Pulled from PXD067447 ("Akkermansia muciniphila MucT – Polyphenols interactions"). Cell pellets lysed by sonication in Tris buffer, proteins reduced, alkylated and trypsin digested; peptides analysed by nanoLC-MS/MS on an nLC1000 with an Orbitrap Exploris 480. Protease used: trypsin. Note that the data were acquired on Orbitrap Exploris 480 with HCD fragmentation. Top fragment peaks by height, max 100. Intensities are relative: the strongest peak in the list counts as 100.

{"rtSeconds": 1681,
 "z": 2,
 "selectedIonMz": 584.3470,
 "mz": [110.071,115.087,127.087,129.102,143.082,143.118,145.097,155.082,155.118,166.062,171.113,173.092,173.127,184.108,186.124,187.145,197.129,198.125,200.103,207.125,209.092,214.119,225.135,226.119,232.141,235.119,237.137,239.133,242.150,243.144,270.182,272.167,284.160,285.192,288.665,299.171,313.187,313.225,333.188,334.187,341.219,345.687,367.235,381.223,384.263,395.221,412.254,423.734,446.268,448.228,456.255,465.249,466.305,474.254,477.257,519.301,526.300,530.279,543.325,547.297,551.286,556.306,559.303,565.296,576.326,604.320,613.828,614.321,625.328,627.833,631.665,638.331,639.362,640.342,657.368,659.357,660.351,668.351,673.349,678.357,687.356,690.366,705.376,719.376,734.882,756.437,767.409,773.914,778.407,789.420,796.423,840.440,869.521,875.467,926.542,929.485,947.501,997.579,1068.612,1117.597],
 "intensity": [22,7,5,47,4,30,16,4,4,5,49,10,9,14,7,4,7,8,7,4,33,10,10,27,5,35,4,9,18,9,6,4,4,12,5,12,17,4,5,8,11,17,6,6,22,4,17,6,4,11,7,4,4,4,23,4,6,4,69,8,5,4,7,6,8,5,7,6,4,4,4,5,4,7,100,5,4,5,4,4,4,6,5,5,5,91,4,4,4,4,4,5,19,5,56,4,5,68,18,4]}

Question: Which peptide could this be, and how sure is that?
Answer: VAAGLVNPLTGR
Reliability: near certain

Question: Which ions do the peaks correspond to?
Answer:
232.14 y2 +GR
333.19 y3 +T
446.27 y4 +L
543.33 y5 +P
657.37 y6 +N
756.44 y7 +V
869.52 y8 +L
926.54 y9 +G
997.58 y10 +A
1068.61 y11 +A
171.11 b2 +VA
242.15 b3 +A
299.17 b4 +G
412.25 b5 +L
526.30 y5-NH3
639.36 y6-H2O
640.34 y6-NH3
143.12 a2
384.26 a5
115.09 internal AA-CO
143.08 internal AA
186.12 internal VN-CO
200.10 internal AAG
214.12 internal VN
270.18 internal GLV
313.19 internal AAGL
341.22 internal AGLV

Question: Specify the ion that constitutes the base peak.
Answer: The signal at m/z 657.368 corresponds to y6, namely the last 6 residues (NPLTGR), charge 1+.

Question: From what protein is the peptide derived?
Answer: FAD dependent oxidoreductase (Amuc_0786, B2UQ85), residues 40 to 51.

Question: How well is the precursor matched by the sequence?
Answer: By calculation the m/z is 584.3459, which means an error of +2.0 ppm.